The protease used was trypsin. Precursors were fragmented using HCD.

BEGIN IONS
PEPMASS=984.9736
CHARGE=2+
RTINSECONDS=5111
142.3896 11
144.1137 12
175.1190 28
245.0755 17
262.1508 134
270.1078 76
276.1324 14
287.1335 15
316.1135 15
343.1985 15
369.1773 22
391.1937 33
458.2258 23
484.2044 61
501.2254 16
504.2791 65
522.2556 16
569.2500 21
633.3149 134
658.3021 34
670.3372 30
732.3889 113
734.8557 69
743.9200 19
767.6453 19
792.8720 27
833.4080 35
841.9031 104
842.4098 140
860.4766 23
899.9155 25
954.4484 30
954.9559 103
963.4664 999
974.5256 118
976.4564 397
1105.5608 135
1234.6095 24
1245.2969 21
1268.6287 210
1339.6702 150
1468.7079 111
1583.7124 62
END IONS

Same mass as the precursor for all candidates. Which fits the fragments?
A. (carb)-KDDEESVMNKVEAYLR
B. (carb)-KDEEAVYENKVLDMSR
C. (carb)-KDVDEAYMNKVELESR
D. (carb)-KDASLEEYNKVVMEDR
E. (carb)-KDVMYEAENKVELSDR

C: (carb)-KDVDEAYMNKVELESR. b and y ions matched in the spectrum: 3 for A, 4 for B, 18 for C, 3 for D and 4 for E.

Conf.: 0.99
Fragment ions: 976.4564: prec-17^2, 1268.6287: y10, 1339.6702: y11, 842.4098: y14^2 isotope, 1105.5608: y9, 262.1508: y2, 633.3149: y5, 974.5256: y8, 732.3889: y6, 1468.7079: y12, 841.9031: y14^2, 270.1078: b2-17, 734.8557: y12^2, 504.2791: y4, 1583.7124: y13, 484.2044: b4-17, 391.1937: y3, 670.3372: y11^2, 175.1190: y1, 860.4766: y7, 369.1773: b3-17, 245.0755: internal DE, 501.2254: b4, 287.1335: b2, 316.1135: internal DEA, 144.1137: a1